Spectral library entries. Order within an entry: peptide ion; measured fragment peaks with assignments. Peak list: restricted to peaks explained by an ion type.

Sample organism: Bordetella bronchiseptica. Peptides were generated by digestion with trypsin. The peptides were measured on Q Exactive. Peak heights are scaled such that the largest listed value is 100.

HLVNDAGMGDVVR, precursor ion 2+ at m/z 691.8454
104.053 | 4.78 [imm(M)];
110.072 | 100.00 [imm(H)];
112.087 | 6.19 [imm(R-NH3)];
158.092 | 8.89 [y1-NH3];
175.119 | 44.26 [y1];
223.155 | 51.03 [a2];
251.150 | 47.80 [b2];
332.208 | 15.22 [b3-H2O];
350.218 | 5.47 [b3];
371.190 | 4.96 [GDVV internal];
373.255 | 16.21 [y3];
545.307 | 4.28 [y5];
733.364 | 8.64 [y7];
804.404 | 16.54 [y8];
1033.477 | 15.12 [y10];
1132.544 | 30.27 [y11];
1245.616 | 12.13 [y12]
Match probability: 99%

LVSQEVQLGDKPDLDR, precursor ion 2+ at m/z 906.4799
101.071 | 15.47 [imm(Q)];
102.056 | 4.79 [imm(E)];
112.088 | 9.10 [imm(R-NH3)];
158.093 | 6.70 [y1-NH3];
175.119 | 86.08 [y1];
185.165 | 78.86 [a2];
198.087 | 5.06 [SQ-H2O internal];
201.124 | 8.67 [EV-CO internal];
213.160 | 58.01 [b2];
216.098 | 58.45 [SQ internal];
228.134 | 9.07 [VQ internal];
229.118 | 9.69 [EV internal];
258.108 | 9.59 [QE internal];
290.146 | 13.50 [y2];
297.155 | 4.91 [VSQ-H2O internal];
300.193 | 8.71 [b3];
315.165 | 5.21 [VSQ internal];
339.165 | 11.19 [QEV-H2O internal];
341.218 | 5.48 [VQL internal];
345.141 | 67.14 [SQE internal];
357.178 | 13.73 [QEV internal];
403.231 | 58.40 [y3];
410.238 | 10.73 [b4-H2O];
428.252 | 7.65 [b4];
441.198 | 4.38 [PDLD internal];
444.209 | 26.34 [VSQE internal];
458.225 | 7.56 [y8 2+];
518.260 | 8.26 [y4];
529.296 | 5.68 [a5];
539.284 | 10.51 [b5-H2O];
540.274 | 6.15 [b5-NH3];
557.296 | 25.88 [b5];
615.311 | 69.68 [y5];
656.362 | 6.38 [b6];
743.405 | 100.00 [y6];
784.419 | 8.59 [b7];
800.400 | 4.71 [y14 2+];
800.908 | 8.60 [y14 2+ iso1];
841.409 | 5.20 [y7-NH3];
858.436 | 8.26 [y7];
897.481 | 9.04 [precursor-H2O 2+];
915.453 | 91.46 [y8];
1028.541 | 56.35 [y9];
1138.583 | 9.18 [y10-H2O];
1139.569 | 30.10 [y10-NH3];
1156.598 | 51.61 [y10];
1255.673 | 51.07 [y11];
1384.720 | 24.50 [y12];
1599.799 | 16.46 [y14]
Match probability: 99%

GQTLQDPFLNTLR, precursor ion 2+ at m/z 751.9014
101.071 | 23.97 [imm(Q)];
120.081 | 26.68 [imm(F)];
158.092 | 10.52 [a2];
169.060 | 25.29 [b2-NH3];
175.119 | 41.24 [y1];
185.092 | 8.39 [DP-CO internal];
186.087 | 59.08 [b2];
187.144 | 27.34 [TL-CO internal];
213.087 | 8.80 [DP internal];
215.138 | 16.87 [TL internal];
244.091 | 27.86 [QD internal];
269.124 | 49.88 [b3-H2O];
287.135 | 31.40 [b3];
382.206 | 9.88 [b4-H2O];
860.499 | 100.00 [y7];
975.521 | 30.15 [y8];
1103.575 | 30.15 [y9];
1317.711 | 10.93 [y11]
Match probability: 99%